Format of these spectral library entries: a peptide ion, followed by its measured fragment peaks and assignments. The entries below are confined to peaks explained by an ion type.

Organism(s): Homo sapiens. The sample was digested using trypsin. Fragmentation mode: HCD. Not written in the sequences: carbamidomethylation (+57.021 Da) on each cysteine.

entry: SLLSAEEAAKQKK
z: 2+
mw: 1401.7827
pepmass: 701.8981
peak_mz: [129.102, 147.113, 173.128, 200.140, 201.123, 257.161, 259.093, 275.207, 314.207, 330.129, 383.230, 385.255, 403.266, 417.163, 531.363, 536.292, 545.300, 601.838, 602.400, 673.435, 802.479, 931.516, 1002.560, 1089.589, 1202.671]
h: [582, 297, 1000, 110, 992, 137, 66, 129, 164, 125, 66, 61, 117, 91, 186, 62, 322, 247, 145, 218, 253, 246, 235, 547, 254]
ann: ["y1-H2O", "y1", "a2", "internal AK", "b2", "internal KQ", "internal EE", "y2", "b3", "internal AEE", "b4-H2O", "y3-H2O", "y3", "internal SAEE", "y4", "y10-H2O 2+", "y10 2+", "y11 2+", "y5", "y6", "y7", "y8", "y9", "y10", "y11"]
Match confidence: 99%

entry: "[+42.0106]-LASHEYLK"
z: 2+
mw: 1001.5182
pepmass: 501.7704
peak_mz: [102.055, 110.071, 128.107, 129.102, 130.086, 136.076, 147.113, 199.144, 209.128, 225.098, 227.139, 242.185, 260.196, 267.109, 296.134, 345.186, 354.140, 388.700, 412.162, 423.264, 425.178, 430.172, 433.221, 451.229, 534.292, 552.305, 562.259, 580.271, 689.362, 743.337, 776.384, 847.429]
h: [36, 180, 1000, 346, 245, 85, 330, 160, 83, 138, 71, 46, 183, 74, 50, 54, 224, 37, 34, 78, 161, 41, 40, 75, 37, 99, 57, 193, 112, 86, 647, 238]
ann: ["immonium E", "immonium H", "a1", "y1-H2O", "y1-NH3", "immonium Y", "y1", "a2", "b2-H2O", "internal SH", "b2", "y2-H2O", "y2", "internal HE", "internal ASH", "y5 2+", "internal SHE", "y6 2+", "internal HEY-H2O", "y3", "internal ASHE", "internal HEY", "b4-H2O", "b4", "y4-H2O", "y4", "b5-H2O", "b5", "y5", "b6", "y6", "y7"]
Match confidence: 90%

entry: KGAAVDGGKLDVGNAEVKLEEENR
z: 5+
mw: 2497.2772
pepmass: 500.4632
peak_mz: [158.092, 172.072, 173.092, 175.119, 186.123, 201.087, 228.171, 257.161, 272.135, 289.162, 328.198, 399.272, 418.204, 427.265, 440.255, 459.237, 506.774, 508.772, 542.298, 547.245, 564.288, 573.293, 608.811, 609.313, 641.843, 656.338, 676.289, 735.366, 771.367, 789.372, 917.467, 1016.541]
h: [74, 68, 88, 217, 88, 128, 74, 83, 66, 275, 633, 76, 186, 413, 79, 411, 613, 296, 104, 263, 193, 197, 160, 169, 84, 110, 542, 68, 89, 1000, 343, 128]
ann: ["y1-NH3", "internal GN", "internal AE-CO", "y1", "b2", "internal AE", "internal VK", "b3", "y2-NH3", "y2", "b4", "a5", "y3", "b5", "b10-H2O 2+", "y7 2+", "b11 2+", "y8 2+", "b6", "y4", "y9-H2O 2+", "y9 2+", "y10 2+", "y10 2+ isotope", "b14 2+", "b8", "y5", "y13-NH3 2+", "y6-H2O", "y6", "y7", "y8"]
Match confidence: 99%

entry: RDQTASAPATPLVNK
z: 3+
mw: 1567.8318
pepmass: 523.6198
peak_mz: [101.072, 129.103, 130.087, 141.103, 147.113, 169.098, 173.093, 183.150, 199.109, 211.145, 244.130, 252.136, 255.110, 261.157, 270.146, 272.136, 294.183, 310.213, 312.192, 321.155, 360.226, 400.195, 411.254, 420.256, 424.257, 473.312, 480.284, 483.232, 501.245, 544.287, 570.363, 572.281, 631.317, 641.303, 659.313, 671.409, 702.354, 712.335, 730.352, 742.449, 821.494, 839.502, 898.439]
h: [124, 725, 210, 401, 278, 402, 143, 368, 58, 487, 157, 147, 58, 297, 272, 176, 138, 151, 123, 116, 225, 197, 159, 67, 57, 62, 56, 198, 312, 143, 742, 210, 166, 716, 560, 218, 1000, 69, 615, 146, 58, 252, 59]
ann: ["immonium Q", "y1-H2O", "y1-NH3", "internal AP-CO", "y1", "internal AP", "internal TA", "internal PL-CO", "internal TP", "internal PL", "y2-NH3", "internal PAT-H2O", "b2-NH3", "y2", "internal PAT", "b2", "internal TPL-H2O", "internal PLV", "internal TPL", "b6-H2O 2+", "y3", "b3", "y8-H2O 2+", "y8 2+", "internal PLVN", "y4", "internal PATPL", "b4-H2O", "b4", "a5", "y5", "b5", "a6", "b6-H2O", "b6", "y6", "a7", "b7-H2O", "b7", "y7", "y8-H2O", "y8", "b9"]
Match confidence: 99%

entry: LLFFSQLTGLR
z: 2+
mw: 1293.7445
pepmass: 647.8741
peak_mz: [120.080, 158.091, 175.118, 199.179, 216.097, 227.174, 233.164, 261.158, 267.147, 288.200, 295.142, 328.195, 345.153, 345.222, 363.165, 374.242, 378.719, 382.174, 408.224, 429.243, 446.268, 559.353, 670.388, 687.412, 756.433, 774.441, 921.507, 1068.577]
h: [482, 15, 141, 814, 41, 542, 25, 54, 326, 15, 128, 14, 16, 152, 16, 115, 18, 44, 18, 43, 254, 263, 25, 193, 45, 1000, 622, 731]
ann: ["immonium F", "y1-NH3", "y1", "a2", "internal SQ", "b2", "internal LF-CO", "internal LF", "internal FF-CO", "y2", "internal FF", "y3-NH3", "internal FSQ-H2O", "y3", "internal FSQ", "b3", "y7-H2O 2+", "internal FFS", "internal LFF", "y4-NH3", "y4", "y5", "y6-NH3", "y6", "y7-H2O", "y7", "y8", "y9"]
Match confidence: 99%